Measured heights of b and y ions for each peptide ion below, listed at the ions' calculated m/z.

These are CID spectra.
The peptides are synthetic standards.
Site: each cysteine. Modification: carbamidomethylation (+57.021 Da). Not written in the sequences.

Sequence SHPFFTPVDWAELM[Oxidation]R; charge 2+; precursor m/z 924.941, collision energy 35
{812.895, 100} "y13^2"
{1132.546, 57} "y9"
{1624.783, 49} "y13"
{821.397, 21} "y6"
{1233.593, 20} "y10"
{1028.484, 16} "b9"
{1380.662, 14} "y11"
{616.288, 11} "b5"
{717.336, 10} "b6"
{469.219, 5} "b4"
{1527.727, 4} "b13"
{1527.730, 4} "y12"
{814.388, 4} "b7"
{936.424, 3} "y7"
{1035.493, 3} "y8"
{1414.643, 3} "b12"
{881.424, 2} "y14^2"
{635.318, 2} "y5"
{564.281, 2} "y4"
{435.238, 2} "y3"
{566.776, 2} "y9^2"
{913.457, 2} "b8"
{1285.600, 2} "b11"
{1214.563, 2} "b10"
{617.300, 2} "y10^2"
{1674.762, 1} "b14"
{690.834, 1} "y11^2"
{322.151, 1} "b3"
{322.154, 1} "y2"
{643.304, 1} "b11^2"
{518.250, 1} "y8^2"
{764.367, 1} "b13^2"
{764.369, 1} "y12^2"
{457.232, 1} "b8^2"

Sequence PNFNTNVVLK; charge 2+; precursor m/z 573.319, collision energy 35
{473.214, 100} "b4"
{934.536, 50} "y8"
{787.373, 41} "b7"
{787.467, 41} "y7"
{359.171, 19} "b3"
{359.265, 19} "y3"
{212.103, 17} "b2"
{886.442, 17} "b8"
{1048.579, 16} "y9"
{673.424, 16} "y6"
{260.197, 15} "y2"
{999.526, 12} "b9"
{458.334, 4} "y4"
{524.793, 4} "y9^2"
{688.305, 3} "b6"
{394.237, 3} "y7^2"
{467.771, 1} "y8^2"
{337.216, 1} "y6^2"

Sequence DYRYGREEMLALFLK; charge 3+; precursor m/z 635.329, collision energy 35
{822.896, 100} "b13^2"
{749.361, 40} "b12^2"
{879.438, 37} "b14^2"
{692.819, 19} "b11^2"
{735.395, 16} "y12^2"
{591.386, 10} "y5"
{835.511, 6} "y7"
{535.239, 6} "b8^2"
{260.197, 5} "y2"
{260.678, 5} "y4^2"
{657.301, 5} "b10^2"
{407.265, 4} "y3"
{600.759, 4} "b9^2"
{704.471, 4} "y6"
{520.349, 3} "y4"
{813.445, 3} "y13^2"
{406.196, 2} "b6^2"
{470.717, 2} "b7^2"
{653.863, 2} "y11^2"
{964.554, 2} "y8"
{435.199, 2} "b3"
{1093.596, 1} "y9"
{547.302, 1} "y9^2"
{625.352, 1} "y10^2"
{418.259, 1} "y7^2"
{811.385, 1} "b6"
{655.283, 1} "b5"
{279.098, 1} "b2"
{1069.470, 1} "b8"
{482.780, 1} "y8^2"
{940.427, 1} "b7"
{328.145, 1} "b5^2"
{352.739, 1} "y6^2"
{296.197, 1} "y5^2"
{218.103, 1} "b3^2"
{299.635, 1} "b4^2"
{1497.715, 1} "b12"
{204.136, 1} "y3^2"
{1644.784, 1} "b13"
{1200.510, 1} "b9"
{1384.631, 1} "b11"
{1306.719, 1} "y11"
{1313.594, 1} "b10"
{1469.782, 1} "y12"
{1249.697, 1} "y10"

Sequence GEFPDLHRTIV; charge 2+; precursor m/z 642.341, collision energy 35
{613.830, 100} "y10^2"
{583.801, 65} "b10^2"
{549.309, 59} "y9^2"
{475.775, 45} "y8^2"
{527.259, 22} "b9^2"
{625.378, 22} "y5"
{950.542, 18} "y8"
{476.735, 14} "b8^2"
{952.464, 11} "b8"
{488.319, 9} "y4"
{738.462, 7} "y6"
{796.362, 5} "b7"
{853.489, 3} "y7"
{546.219, 2} "b5"
{313.193, 2} "y5^2"
{334.140, 2} "b3"
{659.304, 2} "b6"
{427.248, 2} "y7^2"
{1097.610, 2} "y9"
{1053.511, 1} "b9"
{332.218, 1} "y3"
{231.170, 1} "y2"
{187.071, 1} "b2"
{431.193, 1} "b4"
{1166.595, 1} "b10"

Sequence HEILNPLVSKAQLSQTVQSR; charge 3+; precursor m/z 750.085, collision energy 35
{935.031, 100} "y17^2"
{1056.095, 97} "y19^2"
{916.525, 88} "b8"
{805.416, 82} "y7"
{607.320, 71} "b5"
{918.500, 70} "y8"
{1046.559, 63} "y9"
{1117.596, 61} "y10"
{722.420, 55} "b13^2"
{718.384, 54} "y6"
{590.326, 45} "y5"
{878.489, 45} "y16^2"
{821.468, 42} "y15^2"
{716.399, 40} "y13^2"
{1003.557, 40} "b9"
{665.878, 39} "b12^2"
{267.109, 33} "b2"
{493.277, 30} "b4"
{817.457, 29} "b7"
{623.349, 25} "y11^2"
{380.193, 23} "b3"
{489.278, 23} "y4"
{930.023, 21} "b17^2"
{601.848, 20} "b11^2"
{390.210, 19} "y3"
{704.373, 18} "b6"
{829.965, 18} "b15^2"
{772.941, 16} "y14^2"
{1332.723, 16} "y12"
{566.330, 15} "b10^2"
{880.489, 14} "b16^2"
{1037.568, 13} "b19^2"
{1245.691, 12} "y11"
{502.282, 12} "b9^2"
{458.766, 11} "b8^2"
{1131.652, 10} "b10"
{559.302, 10} "y10^2"
{403.212, 9} "y7^2"
{1431.791, 9} "y13"
{994.052, 9} "b18^2"
{262.151, 7} "y2"
{409.232, 6} "b7^2"
{1202.689, 5} "b11"
{245.143, 5} "y4^2"
{304.164, 5} "b5^2"
{1641.928, 2} "y15"
{1330.748, 2} "b12"
{1443.832, 2} "b13"
{247.142, 1} "b4^2"

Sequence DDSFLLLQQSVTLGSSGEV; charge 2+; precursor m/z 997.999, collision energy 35
{749.368, 100} "y8"
{1191.585, 99} "y12"
{804.414, 77} "b7"
{1304.669, 70} "y13"
{932.472, 58} "b8"
{1460.763, 57} "b13"
{1246.631, 51} "b11"
{535.236, 47} "y6"
{691.330, 45} "b6"
{935.468, 42} "y10"
{1063.527, 42} "y11"
{1060.531, 37} "b9"
{1417.753, 29} "y14"
{848.436, 23} "y9"
{1347.679, 23} "b12"
{578.246, 21} "b5"
{1147.563, 21} "b10"
{648.320, 17} "y7"
{1530.837, 13} "y15"
{1517.785, 9} "b14"
{1604.817, 9} "b15"
{391.182, 7} "y4"
{1677.906, 5} "y16"
{478.214, 5} "y5"
{318.093, 3} "b3"
{465.162, 3} "b4"
{1691.849, 2} "b16"
{1764.938, 2} "y17"
{304.150, 2} "y3"
{1748.870, 1} "b17"

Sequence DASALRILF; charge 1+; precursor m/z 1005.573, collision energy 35
{890.546, 100} "y8"
{840.494, 12} "b8"
{614.326, 11} "b6"
{727.410, 4} "b7"
{819.509, 2} "y7"
{661.440, 2} "y5"
{548.355, 2} "y4"
{458.225, 1} "b5"
{732.477, 1} "y6"
{345.140, 1} "b4"
{392.254, 1} "y3"
{279.170, 1} "y2"

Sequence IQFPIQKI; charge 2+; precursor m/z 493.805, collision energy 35
{745.461, 100} "y6"
{242.150, 41} "b2"
{598.392, 31} "y5"
{389.218, 19} "b3"
{727.414, 17} "b6"
{437.263, 13} "y7^2"
{599.355, 11} "b5"
{428.258, 11} "b7^2"
{260.197, 9} "y2"
{388.255, 3} "y3"
{855.509, 3} "b7"
{873.519, 2} "y7"
{373.234, 2} "y6^2"
{299.700, 1} "y5^2"
{501.340, 1} "y4"

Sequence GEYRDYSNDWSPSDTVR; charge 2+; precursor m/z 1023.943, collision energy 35
{930.911, 100} "y15^2"
{947.458, 81} "y8"
{1100.428, 75} "b9"
{1672.651, 19} "b14"
{375.235, 14} "y3"
{1426.623, 11} "y12"
{621.263, 10} "b5"
{674.347, 8} "y6"
{761.379, 7} "y7"
{1373.539, 5} "b11"
{1286.507, 3} "b10"
{985.401, 3} "b8"
{1263.560, 3} "y11"
{1541.650, 3} "y13"
{1872.767, 3} "b16"
{506.236, 2} "b4"
{1062.485, 2} "y9"
{1176.528, 2} "y10"
{784.326, 1} "b6"
{735.800, 1} "b12^2"
{687.273, 1} "b11^2"
{1773.699, 1} "b15"
{490.262, 1} "y4"
{771.329, 1} "y13^2"
{936.887, 1} "b16^2"
{577.294, 1} "y5"
{871.358, 1} "b7"
{1557.624, 1} "b13"
{1470.592, 1} "b12"
{474.233, 1} "y8^2"
{836.829, 1} "b14^2"
{887.353, 1} "b15^2"
{588.768, 1} "y10^2"
{779.316, 1} "b13^2"
{531.746, 1} "y9^2"
{849.379, 1} "y14^2"